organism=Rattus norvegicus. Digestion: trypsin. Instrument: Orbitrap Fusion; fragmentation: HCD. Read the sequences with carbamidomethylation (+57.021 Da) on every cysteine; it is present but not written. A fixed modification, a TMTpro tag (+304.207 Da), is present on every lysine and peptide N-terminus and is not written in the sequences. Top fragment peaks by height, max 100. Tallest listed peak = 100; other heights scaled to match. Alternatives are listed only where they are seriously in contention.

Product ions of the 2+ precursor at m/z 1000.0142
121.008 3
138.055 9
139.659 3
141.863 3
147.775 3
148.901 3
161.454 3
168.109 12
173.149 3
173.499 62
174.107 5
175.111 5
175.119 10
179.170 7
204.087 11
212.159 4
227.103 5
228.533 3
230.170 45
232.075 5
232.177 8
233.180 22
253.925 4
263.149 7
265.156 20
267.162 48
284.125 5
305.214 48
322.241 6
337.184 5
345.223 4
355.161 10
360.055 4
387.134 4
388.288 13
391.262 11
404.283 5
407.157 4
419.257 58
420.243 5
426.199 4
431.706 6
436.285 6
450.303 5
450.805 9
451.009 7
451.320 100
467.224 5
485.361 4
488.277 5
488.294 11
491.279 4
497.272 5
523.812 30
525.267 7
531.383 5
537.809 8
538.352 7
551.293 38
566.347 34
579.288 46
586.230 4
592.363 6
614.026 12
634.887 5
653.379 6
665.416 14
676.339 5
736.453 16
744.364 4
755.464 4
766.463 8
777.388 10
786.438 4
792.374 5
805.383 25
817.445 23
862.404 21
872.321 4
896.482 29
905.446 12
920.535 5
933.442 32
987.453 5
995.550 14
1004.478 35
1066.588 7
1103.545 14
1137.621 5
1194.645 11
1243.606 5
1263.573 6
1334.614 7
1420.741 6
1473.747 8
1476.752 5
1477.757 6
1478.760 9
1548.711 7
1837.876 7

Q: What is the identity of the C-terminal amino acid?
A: K = lysine.

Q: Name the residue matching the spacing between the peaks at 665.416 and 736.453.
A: Observed difference: 71.037. Matching residue: alanine (A). Residue mass: 71.037.

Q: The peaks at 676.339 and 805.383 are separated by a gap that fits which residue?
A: gap=129.044; residue=glutamate (E); residue mass=129.043

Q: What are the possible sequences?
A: NCPEGAAVCAVDK
How sure: 0.99

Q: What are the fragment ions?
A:
| m/z | ion |
|---|---|
| 227.103 | internal PE |
| 232.075 | internal CA |
| 284.125 | internal PEG |
| 305.214 | intact tag |
| 355.161 | internal PEGA |
| 387.134 | internal CPE |
| 391.262 | a1 |
| 419.257 | b1 |
| 426.199 | internal PEGAA |
| 451.320 | y1 |
| 525.267 | internal PEGAAV |
| 551.293 | a2 |
| 566.347 | y2 |
| 579.288 | b2 |
| 665.416 | y3 |
| 676.339 | b3 |
| 736.453 | y4 |
| 777.388 | a4 |
| 805.383 | b4 |
| 862.404 | b5 |
| 896.482 | y5 |
| 905.446 | a6 |
| 933.442 | b6 |
| 987.453 | b7-NH3 |
| 995.550 | y6 |
| 1004.478 | b7 |
| 1066.588 | y7 |
| 1103.545 | b8 |
| 1137.621 | y8 |
| 1194.645 | y9 |
| 1263.573 | b9 |
| 1334.614 | b10 |
| 1420.741 | y11 |
| 1548.711 | b12 |